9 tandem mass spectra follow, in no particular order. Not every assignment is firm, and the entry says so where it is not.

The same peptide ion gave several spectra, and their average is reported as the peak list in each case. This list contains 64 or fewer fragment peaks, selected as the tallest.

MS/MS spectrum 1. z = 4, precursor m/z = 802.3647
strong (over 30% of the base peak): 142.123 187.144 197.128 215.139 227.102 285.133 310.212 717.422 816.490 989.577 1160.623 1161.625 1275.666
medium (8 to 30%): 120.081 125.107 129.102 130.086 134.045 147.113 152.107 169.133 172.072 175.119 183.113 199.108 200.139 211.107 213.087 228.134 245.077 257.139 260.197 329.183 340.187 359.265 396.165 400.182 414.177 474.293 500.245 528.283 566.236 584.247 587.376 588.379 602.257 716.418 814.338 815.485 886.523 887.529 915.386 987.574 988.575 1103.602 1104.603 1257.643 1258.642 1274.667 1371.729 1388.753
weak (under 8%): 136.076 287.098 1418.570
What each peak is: imm. F (120.081); y1 (134.045); imm. Y (136.076); y2-H2O (245.077); a2 (257.139); b2 (285.133); b3-H2O (396.165); b3 (414.177); b5-H2O (584.247); b5 (602.257); b7 (814.338); b8 (915.386)
Candidates:
1. HFESTPDTPEIIATIHGEGYRFC(+57.02)GDLED: possible

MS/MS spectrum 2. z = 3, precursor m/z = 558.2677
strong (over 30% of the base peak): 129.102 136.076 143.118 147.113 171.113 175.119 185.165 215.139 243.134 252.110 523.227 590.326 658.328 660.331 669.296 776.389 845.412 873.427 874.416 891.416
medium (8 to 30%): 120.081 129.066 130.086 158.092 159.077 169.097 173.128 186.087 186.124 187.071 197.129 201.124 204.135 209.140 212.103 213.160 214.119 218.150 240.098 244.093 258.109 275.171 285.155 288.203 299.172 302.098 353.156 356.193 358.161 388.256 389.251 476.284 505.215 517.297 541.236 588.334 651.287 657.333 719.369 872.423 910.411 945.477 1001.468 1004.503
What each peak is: y1-NH3 (158.092); y1 (175.119); y3-H2O++ (186.124); b2 (252.110); y2 (288.203); int(N(+0.98)GE) (302.098); b3 (353.156); y3 (389.251); y4 (476.284); b5-H2O (523.227); b5 (541.236); y5 (590.326); b6-H2O (651.287); b6 (669.296); y6 (719.369); y7 (776.389); y8 (891.416); y9 (1004.503)
Candidates:
1. HNTSTQLN(+0.98)GENSTLR: confident
Source protein: Iron-sulfur cluster assembly protein SufD (sufD, P77689)
Taxon: Escherichia coli

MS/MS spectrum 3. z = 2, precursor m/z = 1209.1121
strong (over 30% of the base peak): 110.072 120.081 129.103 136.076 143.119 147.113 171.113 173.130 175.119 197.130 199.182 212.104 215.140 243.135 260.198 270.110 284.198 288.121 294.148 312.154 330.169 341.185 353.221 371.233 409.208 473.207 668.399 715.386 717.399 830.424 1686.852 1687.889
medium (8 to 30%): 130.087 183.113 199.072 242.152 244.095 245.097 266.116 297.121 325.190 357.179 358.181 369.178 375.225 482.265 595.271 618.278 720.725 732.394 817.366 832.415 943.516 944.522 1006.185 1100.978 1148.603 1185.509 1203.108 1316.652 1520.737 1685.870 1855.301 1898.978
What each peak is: imm. H (110.072); imm. F (120.081); y1-H2O (129.103); y1-NH3 (130.087); a2 (143.119); y1 (147.113); b2 (171.113); y2 (260.198); b3 (284.198); int(SLE-H2O) (312.154); int(SLE) (330.169); b4-H2O (353.221); int(PM(+15.99)L) (358.181); b4 (371.233); y3 (375.225); int(PM(+15.99)LD) (473.207); y6-CH4SO (668.399); y6 (732.394); y10-CH4SO (1148.603)
Candidates:
1. GLLSLEQQGAAHFFGEPM(+15.99)LDIK: probable
Source protein: Uncharacterized protein YjgR (yjgR, P39342)
Taxon: Escherichia coli

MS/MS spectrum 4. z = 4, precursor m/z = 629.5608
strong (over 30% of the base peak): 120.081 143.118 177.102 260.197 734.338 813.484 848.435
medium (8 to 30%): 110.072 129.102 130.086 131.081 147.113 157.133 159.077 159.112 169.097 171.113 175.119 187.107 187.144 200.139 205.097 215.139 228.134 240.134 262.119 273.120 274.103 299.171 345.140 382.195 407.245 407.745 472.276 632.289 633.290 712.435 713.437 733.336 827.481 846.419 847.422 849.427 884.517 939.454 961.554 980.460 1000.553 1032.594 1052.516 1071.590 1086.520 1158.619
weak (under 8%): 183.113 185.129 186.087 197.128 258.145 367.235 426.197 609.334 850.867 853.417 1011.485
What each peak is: imm. H (110.072); imm. F (120.081); y1-H2O (129.102); y1-NH3 (130.086); a2 (143.118); y1 (147.113); b2 (171.113); b3-H2O (240.134); b3 (258.145); y2 (260.197); int(SAN) (273.120); int(ANL) (299.171); b5-NH3 (426.197); y4 (472.276); y5 (609.334); y8 (939.454); y17++ (980.460); y9 (1086.520)
Candidates:
1. GLSANLGERPADTFFSDQHPDLK: probable

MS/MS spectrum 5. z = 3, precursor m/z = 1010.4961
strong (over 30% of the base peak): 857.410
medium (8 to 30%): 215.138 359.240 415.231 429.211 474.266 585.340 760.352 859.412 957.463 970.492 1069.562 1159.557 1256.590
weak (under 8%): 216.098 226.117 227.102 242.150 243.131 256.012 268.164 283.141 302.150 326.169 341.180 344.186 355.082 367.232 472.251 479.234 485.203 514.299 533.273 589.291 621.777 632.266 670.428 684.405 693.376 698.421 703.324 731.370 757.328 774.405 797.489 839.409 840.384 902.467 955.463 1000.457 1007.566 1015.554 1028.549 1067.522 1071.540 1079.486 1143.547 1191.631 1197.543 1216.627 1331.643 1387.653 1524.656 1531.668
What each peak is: b3 (268.164); y3 (359.240); b4 (367.232); int(PVFA) (415.231); y8++ (429.211); y4 (474.266); b5 (514.299); b6 (585.340); y5 (589.291); a7 (670.428); b7 (698.421); y6 (703.324); y7 (760.352); b8 (797.489); y8-H2O (839.409); y8-NH3 (840.384); y8 (857.410); y9 (970.492); y19-NH3++ (1000.457); y10 (1069.562); y11 (1216.627); y12 (1331.643)
Candidates:
1. GIPVFAIVDTN(+0.98)SDPDGVDFVIPGNDDAIR: confident
Source protein: Small ribosomal subunit protein uS2 (rpsB, P0A7V0)
Taxon: Escherichia coli

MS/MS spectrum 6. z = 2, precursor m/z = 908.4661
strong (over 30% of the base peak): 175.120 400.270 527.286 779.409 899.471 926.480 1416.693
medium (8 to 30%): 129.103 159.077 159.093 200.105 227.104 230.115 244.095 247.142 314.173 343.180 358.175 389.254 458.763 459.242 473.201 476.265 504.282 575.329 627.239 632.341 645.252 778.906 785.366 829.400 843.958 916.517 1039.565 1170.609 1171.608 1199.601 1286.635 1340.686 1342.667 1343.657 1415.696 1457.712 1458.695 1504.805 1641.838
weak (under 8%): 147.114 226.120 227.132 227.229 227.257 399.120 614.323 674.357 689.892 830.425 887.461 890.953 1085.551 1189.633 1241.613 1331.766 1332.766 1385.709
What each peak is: a2 (129.103); imm. W (159.093); y1 (175.120); int(GEG) (244.095); b3 (343.180); int(SVNG) (358.175); y8++ (458.763); y4-NH3 (459.242); y4 (476.265); y5 (575.329); y15++ (830.425); precursor-H2O++ (899.471); y8 (916.517); y10-NH3 (1085.551); y11-NH3 (1199.601); b12 (1241.613); b13 (1340.686); y13-NH3 (1385.709); b16 (1641.838)
Candidates:
1. GVWASVNGEGQRVPGFR: probable
Source protein: Ribokinase (rbsK, P0A9J6)
Taxon: Escherichia coli

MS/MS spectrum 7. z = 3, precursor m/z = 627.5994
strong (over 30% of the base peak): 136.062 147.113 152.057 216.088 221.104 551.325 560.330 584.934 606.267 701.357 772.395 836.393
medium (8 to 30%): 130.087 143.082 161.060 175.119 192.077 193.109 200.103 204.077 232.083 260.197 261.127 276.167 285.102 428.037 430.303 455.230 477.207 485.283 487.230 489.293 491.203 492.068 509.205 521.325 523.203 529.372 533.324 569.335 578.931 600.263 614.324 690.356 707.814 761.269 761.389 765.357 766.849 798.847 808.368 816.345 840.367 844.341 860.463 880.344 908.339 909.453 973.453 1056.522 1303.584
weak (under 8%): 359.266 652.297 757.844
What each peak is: y1 (175.119); b2-CH4SO (221.104); b2 (285.102); y8-CH4SO++ (455.230); y4-CH4SO (485.283); y8++ (487.230); b8++ (523.203); precursor-CH4SO+++ (606.267); y5-CH4SO (614.324); y6-CH4SO (701.357); b6 (761.269); y6 (765.357); y13-CH4SO++ (766.849); y7-CH4SO (772.395); y13++ (798.847); y7 (836.393); b7-CH4SO (844.341); a7 (880.344); b7 (908.339); y8-CH4SO (909.453); y8 (973.453); y9-CH4SO (1056.522); y11-CH4SO (1303.584)
Candidates:
1. HM(+15.99)TQSC(+57.02)FHASEM(+15.99)NLR: probable

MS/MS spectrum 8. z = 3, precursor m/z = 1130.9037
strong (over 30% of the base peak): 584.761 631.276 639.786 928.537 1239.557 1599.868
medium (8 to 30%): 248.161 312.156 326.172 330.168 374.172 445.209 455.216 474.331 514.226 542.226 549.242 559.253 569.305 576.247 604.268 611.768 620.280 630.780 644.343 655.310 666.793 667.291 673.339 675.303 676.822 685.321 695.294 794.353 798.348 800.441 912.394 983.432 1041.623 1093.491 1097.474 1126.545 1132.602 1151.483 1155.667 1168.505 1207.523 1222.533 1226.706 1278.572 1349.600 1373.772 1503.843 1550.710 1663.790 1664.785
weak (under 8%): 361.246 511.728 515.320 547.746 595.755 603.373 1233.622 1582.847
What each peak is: y2 (248.161); int(PVE) (326.172); y3 (361.246); int(PEF) (374.172); int(PEFA) (445.209); int(PVEE) (455.216); y4 (474.331); int(PEFAN) (559.253); y5 (603.373); b5 (667.291); y14++ (800.441); y8 (928.537); y9 (1041.623); y10 (1155.667); y11 (1226.706); y12 (1373.772); y14-NH3 (1582.847); y14 (1599.868)
Candidates:
1. HHQTYVNNAN(+0.98)AALENLPEFANLPVEELITK: unlikely
2. HHQTYVN(+0.98)NANAALENLPEFANLPVEELITK: unlikely
3. HHQTYVNN(+0.98)ANAALENLPEFANLPVEELITK: unlikely
4. HHQTYVNNANAALEN(+0.98)LPEFANLPVEELITK: unlikely
The fragments leave the site open.

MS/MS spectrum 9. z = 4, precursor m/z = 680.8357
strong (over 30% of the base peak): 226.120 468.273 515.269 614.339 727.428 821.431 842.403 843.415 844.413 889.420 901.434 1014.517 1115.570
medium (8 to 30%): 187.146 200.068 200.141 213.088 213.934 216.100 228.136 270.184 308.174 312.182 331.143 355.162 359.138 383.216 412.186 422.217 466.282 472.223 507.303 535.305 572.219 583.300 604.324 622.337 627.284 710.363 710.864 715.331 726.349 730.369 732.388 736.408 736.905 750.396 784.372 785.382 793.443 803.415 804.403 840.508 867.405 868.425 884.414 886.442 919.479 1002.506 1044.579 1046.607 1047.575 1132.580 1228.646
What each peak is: int(NL-CO) (200.141); int(SQ) (216.100); int(NL) (228.136); b3 (308.174); y2 (312.182); b4 (422.217); y4 (468.273); a5 (507.303); b10-H2O++ (515.269); b5 (535.305); y5 (583.300); b6-H2O (604.324); b6 (622.337); y6 (730.369); b7-H2O (732.388); b7 (750.396); a8 (793.443); b8-NH3 (804.403); b8 (821.431); y7 (844.413); y8-NH3 (884.414); y8 (901.434); y9 (1014.517); y10 (1115.570); y11 (1228.646)
Candidates:
1. GIHNLSQAPQ(+0.98)EGC(+57.02)VLTIGNFDGVHR: confident
Source protein: Bifunctional riboflavin kinase/FMN adenylyltransferase (ribF, P0AG40)
Taxon: Escherichia coli

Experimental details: Taxonomy: Escherichia coli. The data were collected using HCD fragmentation.